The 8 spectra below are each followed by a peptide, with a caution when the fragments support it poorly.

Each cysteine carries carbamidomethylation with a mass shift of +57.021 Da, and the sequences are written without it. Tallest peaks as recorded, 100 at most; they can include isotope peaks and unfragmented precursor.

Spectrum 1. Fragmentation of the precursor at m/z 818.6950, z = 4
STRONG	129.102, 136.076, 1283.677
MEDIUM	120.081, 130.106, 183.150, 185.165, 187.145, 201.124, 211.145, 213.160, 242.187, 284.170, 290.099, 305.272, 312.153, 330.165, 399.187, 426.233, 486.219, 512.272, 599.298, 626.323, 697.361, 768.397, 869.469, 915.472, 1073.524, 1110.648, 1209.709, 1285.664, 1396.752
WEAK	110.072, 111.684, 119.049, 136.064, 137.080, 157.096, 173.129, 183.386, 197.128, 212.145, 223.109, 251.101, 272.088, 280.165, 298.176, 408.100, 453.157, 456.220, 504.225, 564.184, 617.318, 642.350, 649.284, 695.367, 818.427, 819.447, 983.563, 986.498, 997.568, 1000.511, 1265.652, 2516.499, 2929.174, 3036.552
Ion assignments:
- y1-H2O, 129.102
- y13, 1283.677
- immonium Y, 136.076
- y11, 1073.524
- b12, 1110.648
- immonium F, 120.081
- a2, 185.165
- b13, 1209.709
- internal DLT-H2O, 312.153
- y2, 284.170
- y7, 697.361
- b4-NH3++, 211.145
- b2, 213.160
- y8, 768.397
- internal LK, 242.187
- internal SSD, 290.099
- internal DLT, 330.165
- y6, 626.323
- internal PGGTL, 426.233
- y14, 1396.752
- y9, 915.472
- internal LS, 201.124
- y1-H2O iso1, 130.106
- internal YS-CO, 223.109
- y4, 456.220
- y13++, 642.350
- y10, 986.498
- internal GV, 157.096
- internal PLS-H2O, 280.165
- internal PLS, 298.176
- y13-H2O, 1265.652
- internal SSD-H2O, 272.088
- internal YSSD, 453.157
- internal YS, 251.101
- internal LS-CO, 173.129
- immonium H, 110.072
- immonium Y iso1, 137.080
Hits: {"VLKPGGTLSSLGVYSSDLTIPLSAFAAGLGDHK": "highly likely, 90%"}
Elemental formula: C148H239N37O46
Calculated mass: 3270.7500 Da
Matched intensity: 77%
Bonds covered: 13 of 32

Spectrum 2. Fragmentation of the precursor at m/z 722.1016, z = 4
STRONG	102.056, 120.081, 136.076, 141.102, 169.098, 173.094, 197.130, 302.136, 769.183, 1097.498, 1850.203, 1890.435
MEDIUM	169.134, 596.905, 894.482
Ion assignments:
- y9, 1097.498
- immonium Y, 136.076
- immonium F, 120.081
- internal PA-CO, 141.102
- internal PA, 169.098
- internal PV, 197.130
- immonium E, 102.056
- b2, 173.094
- b3, 302.136
- internal PV-CO, 169.134
Hits: {"TAEDYLGEPVTEAVITVPAYFNDSQR": "about even, 60%", "none of these": "about even, 40%"}

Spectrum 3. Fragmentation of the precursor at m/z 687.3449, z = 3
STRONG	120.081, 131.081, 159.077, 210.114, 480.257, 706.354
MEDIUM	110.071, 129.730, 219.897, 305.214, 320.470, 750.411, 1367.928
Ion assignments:
- immonium F, 120.081
- y6, 706.354
- a2, 131.081
- b2, 159.077
- y4, 480.257
- immonium H, 110.071
- b7, 750.411
Hits: {"SAIEVLHQTNNFPEFTGR": "about even, 60%", "none of these": "about even, 40%"}

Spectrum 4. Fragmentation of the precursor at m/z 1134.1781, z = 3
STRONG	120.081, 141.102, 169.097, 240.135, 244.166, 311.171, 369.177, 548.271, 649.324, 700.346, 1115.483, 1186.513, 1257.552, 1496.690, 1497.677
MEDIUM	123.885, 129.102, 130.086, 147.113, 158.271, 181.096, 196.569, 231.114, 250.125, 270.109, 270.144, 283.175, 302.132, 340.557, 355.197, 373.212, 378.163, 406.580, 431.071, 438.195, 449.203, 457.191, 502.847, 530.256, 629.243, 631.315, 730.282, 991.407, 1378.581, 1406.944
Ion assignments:
- internal PA, 169.097
- internal PAA, 240.135
- y15, 1496.690
- y2, 244.166
- y11, 1186.513
- y10, 1115.483
- y6, 700.346
- internal PA-CO, 141.102
- internal APAA, 311.171
- b5, 548.271
- immonium F, 120.081
- y12, 1257.552
- internal PAAE, 369.177
- b6, 649.324
- b4, 449.203
- internal EPTE, 457.191
- y3-H2O, 355.197
- b3, 378.163
- b13, 1378.581
- y3, 373.212
- y1, 147.113
- b6-H2O, 631.315
- y1-H2O, 129.102
- b5-H2O, 530.256
- b2-H2O, 231.114
- internal PDATDE, 629.243
- y1-NH3, 130.086
- internal TPA, 270.144
- internal TEA, 302.132
Hits: {"FTEAVTPDATDETPAAESAPAAAAGDNEPTEEPK": "highly likely, 90%"}
Elemental formula: C143H218N36O60
Calculated mass: 3399.5114 Da
Matched intensity: 80%
Bonds covered: 13 of 33

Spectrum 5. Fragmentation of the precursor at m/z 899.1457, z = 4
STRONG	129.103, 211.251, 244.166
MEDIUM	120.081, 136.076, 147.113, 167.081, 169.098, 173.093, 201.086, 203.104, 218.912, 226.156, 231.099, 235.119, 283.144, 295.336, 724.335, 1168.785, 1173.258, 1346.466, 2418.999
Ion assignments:
- y2, 244.166
- y1-H2O, 129.103
- internal TT, 203.104
- immonium Y, 136.076
- y1, 147.113
- b12, 1346.466
- y2-H2O, 226.156
- internal TE, 231.099
- a2, 173.093
- b2, 201.086
- internal PA, 169.098
- immonium F, 120.081
Hits: {"AEMQHDDSTTDDVTEEFYENDARPAATPAAAPK": "about even, 60%", "none of these": "about even, 40%"}

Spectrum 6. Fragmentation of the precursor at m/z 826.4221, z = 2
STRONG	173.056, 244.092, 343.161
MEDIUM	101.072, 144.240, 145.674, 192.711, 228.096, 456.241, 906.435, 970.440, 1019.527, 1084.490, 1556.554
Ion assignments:
- b3, 244.092
- b2, 173.056
- b4, 343.161
- b5, 456.241
- y8, 970.440
- y8-CH4SO, 906.435
Hits: {"DGAVLILDEVM[+15.9949]TGFR": "highly likely, 90%"}
Elemental formula: C72H118N18O24S
Calculated mass: 1650.8287 Da
Matched intensity: 61%
Bonds covered: 5 of 14

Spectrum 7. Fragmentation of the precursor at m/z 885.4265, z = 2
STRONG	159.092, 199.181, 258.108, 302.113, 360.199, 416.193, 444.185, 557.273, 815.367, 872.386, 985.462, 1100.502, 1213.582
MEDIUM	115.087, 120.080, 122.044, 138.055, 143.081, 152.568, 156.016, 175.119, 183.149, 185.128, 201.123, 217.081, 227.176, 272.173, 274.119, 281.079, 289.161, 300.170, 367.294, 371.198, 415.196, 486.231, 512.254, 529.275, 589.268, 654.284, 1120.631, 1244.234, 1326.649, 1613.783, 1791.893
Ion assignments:
- y10, 872.386
- immonium W, 159.092
- y12, 1100.502
- y9, 815.367
- y13, 1213.582
- y4, 360.199
- y11, 985.462
- internal DW, 302.113
- b3, 258.108
- a4, 416.193
- b4, 444.185
- internal LI-CO, 199.181
- b5, 557.273
- internal DW-CO, 274.119
- y7, 589.268
- internal ADWL, 486.231
- internal LI, 227.176
- y14, 1326.649
- internal WL, 300.170
- internal WL-CO, 272.173
- internal DWL, 415.196
- a5, 529.275
- y1, 175.119
- y3, 289.161
- a2, 115.087
- b2, 143.081
Hits: {"AADWLIDLGPEGGDAGGR": "almost certain, 99%"}
Elemental formula: C76H116N22O27
Calculated mass: 1768.8380 Da
Matched intensity: 83%
Bonds covered: 12 of 17

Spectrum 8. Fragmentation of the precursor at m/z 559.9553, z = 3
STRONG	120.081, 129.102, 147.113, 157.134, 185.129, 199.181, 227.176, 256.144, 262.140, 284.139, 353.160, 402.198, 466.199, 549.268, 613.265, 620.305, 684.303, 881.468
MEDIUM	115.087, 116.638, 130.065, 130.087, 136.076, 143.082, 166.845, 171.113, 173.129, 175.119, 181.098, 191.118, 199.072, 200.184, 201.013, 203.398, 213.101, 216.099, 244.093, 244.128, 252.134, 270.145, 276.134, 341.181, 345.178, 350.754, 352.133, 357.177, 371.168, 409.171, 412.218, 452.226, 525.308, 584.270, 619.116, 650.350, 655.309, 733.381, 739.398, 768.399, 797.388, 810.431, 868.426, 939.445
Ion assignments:
- immonium F, 120.081
- a2, 199.181
- y5-CH4SO, 549.268
- y5, 613.265
- y6-CH4SO, 620.305
- y6, 684.303
- y4, 466.199
- internal AL-CO, 157.134
- y2, 262.140
- y4-CH4SO, 402.198
- y1-H2O, 129.102
- y1, 147.113
- b2, 227.176
- b9, 881.468
- internal AL, 185.129
- internal PTA-H2O, 252.134
- internal PTAA, 341.181
- internal PTAAA, 412.218
- y7, 797.388
- b7, 739.398
- b8, 810.431
- internal NE, 244.093
- y8, 868.426
- internal PTA, 270.145
- internal NE-CO, 216.099
- y1-NH3, 130.087
- internal AFG, 276.134
- internal AA, 143.082
- y2-H2O, 244.128
- y3, 409.171
- b6-H2O, 650.350
- internal INE, 357.177
- internal AA-CO, 115.087
- internal FGM[+15.9949], 352.133
- a2 iso1, 200.184
- y3-CH4SO, 345.178
Hits: {"IINEPTAAALAFGM[+15.9949]DK": "almost certain, 99%"}
Elemental formula: C74H120N18O24S
Calculated mass: 1676.8444 Da
Matched intensity: 73%
Bonds covered: 10 of 15

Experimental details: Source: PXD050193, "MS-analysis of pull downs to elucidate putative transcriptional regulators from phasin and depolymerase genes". The origin of the sample is Cupriavidus necator H16. Promoter pull-down assays with crude protein extracts of a Ralstonia eutropha (Cupriavidus necator) H16-derived PHA copolymer-producing strain were used to find putative transcriptional regulators of the phasin gene phaP1 and the depolymerase genes phaZ3 and phaZ5. Extracts came from the growth phase (24 h, basal PHA) and the PHA-accumulation phase (72 h) on canola oil. Biotinylated promoter DNA on streptavidin magnetic beads pulled down proteins from French-press lysates. Eluates were separated by SDS-PAGE, then in-gel reduced, alkylated and trypsin-digested, and desalted on C18 StageTips. Analysis used a 50 cm C18 nanoLC column on a Q Exactive HF, DDA top10 HCD. Enzymatic digestion was performed using trypsin. Acquired on Q Exactive HF. Charge deconvolution was applied to those fragments whose charge was readable.